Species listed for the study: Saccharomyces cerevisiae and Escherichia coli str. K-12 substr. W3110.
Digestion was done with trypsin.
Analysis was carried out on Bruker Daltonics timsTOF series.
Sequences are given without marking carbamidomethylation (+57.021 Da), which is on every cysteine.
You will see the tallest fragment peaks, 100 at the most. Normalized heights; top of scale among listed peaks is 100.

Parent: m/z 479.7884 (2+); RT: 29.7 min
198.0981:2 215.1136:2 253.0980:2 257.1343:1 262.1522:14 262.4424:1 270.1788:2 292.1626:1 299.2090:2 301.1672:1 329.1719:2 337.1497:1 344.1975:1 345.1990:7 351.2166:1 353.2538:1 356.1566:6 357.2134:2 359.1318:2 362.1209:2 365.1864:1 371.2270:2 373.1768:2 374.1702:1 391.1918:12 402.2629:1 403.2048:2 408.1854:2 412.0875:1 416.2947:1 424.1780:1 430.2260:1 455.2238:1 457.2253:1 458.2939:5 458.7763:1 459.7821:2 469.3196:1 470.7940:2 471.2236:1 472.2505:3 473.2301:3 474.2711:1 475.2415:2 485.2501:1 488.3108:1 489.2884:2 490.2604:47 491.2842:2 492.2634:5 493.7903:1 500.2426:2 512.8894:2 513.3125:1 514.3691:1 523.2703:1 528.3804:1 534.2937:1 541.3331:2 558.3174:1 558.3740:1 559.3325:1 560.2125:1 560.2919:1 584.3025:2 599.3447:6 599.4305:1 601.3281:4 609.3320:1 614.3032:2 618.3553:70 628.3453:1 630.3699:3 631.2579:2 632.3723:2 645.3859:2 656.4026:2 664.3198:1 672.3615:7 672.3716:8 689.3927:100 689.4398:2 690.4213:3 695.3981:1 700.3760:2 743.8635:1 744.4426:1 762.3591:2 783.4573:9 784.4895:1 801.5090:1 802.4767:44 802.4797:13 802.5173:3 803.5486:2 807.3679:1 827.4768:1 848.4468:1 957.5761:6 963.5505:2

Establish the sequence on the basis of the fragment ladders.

The precursor m/z of 479.7884 at charge 2+ translates to a neutral mass of 957.562 Da.

y fragments, read from the C-terminus, starting with one water and one proton (19.018):
y2 262.1522: +243.1344 = a gap that fits D + K, or R + S (order open)
y3 391.1918: +129.0396 = E
y4 490.2604: +99.0686 = V
y5 618.3553: +128.0949 = K
y6 689.3927: +71.0374 = A
y7 802.4767: +113.0840 = L/I
What is left from the last y ion to MH+: 156.09 = a gap that fits R, or G + V (order open)

From these steps alone: [gap 156.09]LAKVE[gap 243.1344]. Any L could be I.

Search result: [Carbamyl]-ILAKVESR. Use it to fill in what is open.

156.09: [Carbamyl]-I, 156.090 by calculation
243.1344: SR, 243.133 by calculation
Peptide mass: 957.561 Da (calculated).

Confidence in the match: 90%
Marked peaks:
689.3927 → y6
618.3553 → y5
490.2604 → y4
802.4767 → y7
262.1522 → y2
391.1918 → y3
672.3716 → y6-17
345.1990 → y6^2
601.3281 → y5-17
472.2505 → y4-18
473.2301 → y4-17
270.1788 → b2
373.1768 → y3-18
299.2090 → internal-AKV
357.2134 → internal-KVE
301.1672 → y5-17^2
374.1702 → y3-17